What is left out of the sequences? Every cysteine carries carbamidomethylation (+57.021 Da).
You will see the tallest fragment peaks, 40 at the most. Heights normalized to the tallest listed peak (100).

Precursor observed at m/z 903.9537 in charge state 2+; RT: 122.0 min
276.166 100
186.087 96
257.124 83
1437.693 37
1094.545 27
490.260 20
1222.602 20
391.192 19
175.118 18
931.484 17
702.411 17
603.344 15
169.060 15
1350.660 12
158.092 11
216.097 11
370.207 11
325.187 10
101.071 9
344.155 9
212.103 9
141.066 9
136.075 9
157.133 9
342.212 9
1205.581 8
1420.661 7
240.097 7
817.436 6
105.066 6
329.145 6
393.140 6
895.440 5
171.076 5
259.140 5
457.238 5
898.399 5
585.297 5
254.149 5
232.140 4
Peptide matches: {"ANAISQQYNDVIVDTR": "99%"}
Elemental formula: C76H123N23O28 | Calculated mass: 1805.8908 Da | Error: +1.1 ppm | Cleavages seen: 14 of 15 | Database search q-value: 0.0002
Explained peaks: 276.166 -> y2; 186.087 -> b2; 257.124 -> b3; 1437.693 -> y12; 1094.545 -> y9; 490.260 -> y4; 1222.602 -> y10; 391.192 -> y3; 175.118 -> y1; 931.484 -> y8; 702.411 -> y6; 603.344 -> y5; 169.060 -> b2-NH3; 1350.660 -> y11; 158.092 -> a2; 216.097 -> internal SQ; 370.207 -> b4; 101.071 -> imm. Q; 344.155 -> internal SQQ; 136.075 -> imm. Y; 342.212 -> a4; 1205.581 -> y10-NH3; 1420.661 -> y12-NH3; 240.097 -> b3-NH3; 817.436 -> y7; 329.145 -> internal NDV; 393.140 -> internal YND; 895.440 -> precursor-NH3(2+); 259.140 -> y2-NH3; 457.238 -> b5; 585.297 -> b6

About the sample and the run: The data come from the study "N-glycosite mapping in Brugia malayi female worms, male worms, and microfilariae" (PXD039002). Species of origin: Brugia malayi. Experimental condition: material: whole worms; time: adult male; treatment: PNGase F deglycosylation in 18O water; extract: total tryptic peptides (no enrichment). enzyme=trypsin. Instrument | Q Exactive.